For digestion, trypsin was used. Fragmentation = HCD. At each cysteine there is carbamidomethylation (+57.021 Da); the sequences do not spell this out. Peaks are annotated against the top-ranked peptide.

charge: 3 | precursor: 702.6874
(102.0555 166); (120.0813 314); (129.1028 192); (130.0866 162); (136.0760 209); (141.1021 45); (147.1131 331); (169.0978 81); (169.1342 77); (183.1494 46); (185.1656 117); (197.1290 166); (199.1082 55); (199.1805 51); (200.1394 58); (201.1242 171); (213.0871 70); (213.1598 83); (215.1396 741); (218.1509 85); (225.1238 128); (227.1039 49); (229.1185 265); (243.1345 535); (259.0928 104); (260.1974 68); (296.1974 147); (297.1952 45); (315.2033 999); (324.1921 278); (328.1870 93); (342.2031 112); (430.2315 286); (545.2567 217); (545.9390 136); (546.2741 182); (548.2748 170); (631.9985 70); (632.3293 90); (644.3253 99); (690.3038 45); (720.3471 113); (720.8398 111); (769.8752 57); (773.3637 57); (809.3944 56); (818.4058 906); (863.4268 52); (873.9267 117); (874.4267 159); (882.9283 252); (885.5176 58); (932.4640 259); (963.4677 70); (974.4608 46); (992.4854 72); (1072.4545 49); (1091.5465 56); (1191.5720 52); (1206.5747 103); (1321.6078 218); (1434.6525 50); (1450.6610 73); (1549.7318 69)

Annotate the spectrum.
y1 at 147.1131, y2 at 218.1509, y3 at 315.2033, y4 at 430.2315, y5 at 545.2567, y6 at 644.3253, y7 at 773.3637, y12^2 at 720.3471, y13^2 at 769.8752, y14^2 at 818.4058, y15^2 at 882.9283, y16^2 at 932.4640, b2 at 243.1345, b3 at 342.2031, y1-H2O at 129.1028, y1-NH3 at 130.0866, y2-H2O at 200.1394, y2-NH3 at 201.1242, y3-H2O at 297.1952, y14-H2O^2 at 809.3944, y15-H2O^2 at 873.9267, b2-H2O at 225.1238, b3-H2O at 324.1921, a1 at 102.0555, a2 at 215.1396, internal PA-CO at 141.1021, internal PA at 169.0978, internal PV-CO at 169.1342, internal LV-CO at 185.1656, internal PV at 197.1290, internal EP-CO at 199.1082, internal DP at 213.0871, internal LV at 213.1598, internal EP at 227.1039, internal VE at 229.1185, internal EE at 259.0928, imm(F) at 120.0813, y15-H2O^2 iso1 at 874.4267

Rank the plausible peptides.
1. ELVEPVSRFFEEVN[Deamidated]DPAK - 0.99